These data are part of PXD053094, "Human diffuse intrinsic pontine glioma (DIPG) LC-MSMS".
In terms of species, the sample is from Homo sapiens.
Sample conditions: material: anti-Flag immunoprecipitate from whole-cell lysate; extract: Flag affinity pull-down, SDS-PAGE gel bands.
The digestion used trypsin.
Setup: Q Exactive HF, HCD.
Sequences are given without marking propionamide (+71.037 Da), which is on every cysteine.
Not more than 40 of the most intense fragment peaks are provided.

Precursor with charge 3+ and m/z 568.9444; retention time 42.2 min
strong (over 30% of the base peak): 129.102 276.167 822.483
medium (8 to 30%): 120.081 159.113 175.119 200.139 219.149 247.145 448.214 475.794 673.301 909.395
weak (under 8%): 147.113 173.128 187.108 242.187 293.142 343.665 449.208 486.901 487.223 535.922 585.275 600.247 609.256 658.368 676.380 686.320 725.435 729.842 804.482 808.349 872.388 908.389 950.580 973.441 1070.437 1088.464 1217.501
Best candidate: VFLKEDTGETHGDTR
Probability: 99%
Theoretical neutral mass: 1703.8115 Da
Error: -0.1 ppm
Intensity explained: 44%
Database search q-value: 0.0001
From protein: Serum response factor-binding protein 1 (SRFBP1, Q8NEF9)
Location: 313-327
Observed mass: 1703.811 Da
Stretches of unproven order: G8-E9, G12-D13
Matched peaks: {"175.12": "y1", "276.17": "y2", "448.21": "y4", "585.28": "y5", "293.14": "y5^2", "686.32": "y6", "343.67": "y6^2", "872.39": "y8", "973.44": "y9", "487.22": "y9^2", "1088.46": "y10", "1217.50": "y11", "609.26": "y11^2", "673.30": "y12^2", "449.21": "y12^3", "729.84": "y13^2", "486.90": "y13^3", "535.92": "y14^3", "247.15": "b2", "600.25": "y11-H2O^2", "219.15": "a2", "242.19": "internal-LK", "120.08": "F immonium"}